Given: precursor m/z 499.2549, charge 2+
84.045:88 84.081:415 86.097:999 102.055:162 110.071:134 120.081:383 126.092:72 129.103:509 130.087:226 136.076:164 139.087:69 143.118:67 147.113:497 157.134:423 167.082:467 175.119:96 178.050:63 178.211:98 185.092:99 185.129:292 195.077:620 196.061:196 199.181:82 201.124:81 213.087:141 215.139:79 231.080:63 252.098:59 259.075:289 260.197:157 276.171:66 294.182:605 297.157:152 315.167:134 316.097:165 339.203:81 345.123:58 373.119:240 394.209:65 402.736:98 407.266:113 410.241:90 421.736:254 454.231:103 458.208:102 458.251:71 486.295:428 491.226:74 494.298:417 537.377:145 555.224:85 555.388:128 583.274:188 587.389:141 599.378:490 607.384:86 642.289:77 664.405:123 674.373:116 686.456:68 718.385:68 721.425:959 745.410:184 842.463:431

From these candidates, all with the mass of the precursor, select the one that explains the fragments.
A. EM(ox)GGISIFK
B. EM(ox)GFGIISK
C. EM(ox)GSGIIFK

EM(ox)GGISIFK, option A.

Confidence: 99%
Fragment annotation: {"y1": 147.11, "y2": 294.18, "y3": 407.27, "y4": 494.30, "y5": 607.38, "y6": 664.41, "y7": 721.43, "y1-H2O": 129.10, "y1-NH3": 130.09, "y2-H2O": 276.17, "b2-CH4SO": 213.09, "b2-H2O": 259.08, "b3-H2O": 316.10, "b4-H2O": 373.12, "a1": 102.06, "int(GGIS)": 315.17, "Imm-E-H2O": 84.05, "Imm-K-NH3": 84.08, "Imm-L/I": 86.10, "Imm-F": 120.08}